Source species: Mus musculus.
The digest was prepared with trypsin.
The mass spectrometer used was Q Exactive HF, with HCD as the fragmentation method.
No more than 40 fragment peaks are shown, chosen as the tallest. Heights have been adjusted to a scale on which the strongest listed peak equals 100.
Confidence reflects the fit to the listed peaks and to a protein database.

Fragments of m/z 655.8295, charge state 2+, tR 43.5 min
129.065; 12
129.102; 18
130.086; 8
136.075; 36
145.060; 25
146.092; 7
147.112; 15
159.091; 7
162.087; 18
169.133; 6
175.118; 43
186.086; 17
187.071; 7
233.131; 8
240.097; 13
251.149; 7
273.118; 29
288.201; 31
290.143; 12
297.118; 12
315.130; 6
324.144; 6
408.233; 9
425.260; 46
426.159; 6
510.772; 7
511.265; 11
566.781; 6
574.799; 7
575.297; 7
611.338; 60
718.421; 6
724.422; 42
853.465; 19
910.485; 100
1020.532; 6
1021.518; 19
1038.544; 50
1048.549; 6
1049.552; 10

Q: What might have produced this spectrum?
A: SGQQGEIWHLR [99%]

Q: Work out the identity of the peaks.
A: b2 145.06; Imm-W 159.09; y1 175.12; int. GQ 186.09; int. GE 187.07; int. HL 251.15; b3 273.12; y2 288.20; int. QGE-H2O 297.12; int. QGE 315.13; int. WH 324.14; y3-NH3 408.23; y3 425.26; y8-H2O^2 510.77; y8-NH3^2 511.27; y9-H2O^2 574.80; y9-H2O^2 isotope 575.30; y4 611.34; y5 724.42; y6 853.47; y7 910.49; y8-H2O 1020.53; y8-NH3 1021.52; y8 1038.54

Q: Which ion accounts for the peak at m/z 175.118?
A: m/z 175.118 is identified as y1, representing the last residue (R), charge 1+.

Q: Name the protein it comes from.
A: Ubiquitin carboxyl-terminal hydrolase 40 (Usp40, Q8BWR4), residues 880 to 890.

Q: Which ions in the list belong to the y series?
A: y1, y2, y3, y4, y5, y6, y7 and y8.

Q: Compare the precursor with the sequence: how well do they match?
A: We calculate m/z 655.8336, so the error is -6.3 ppm.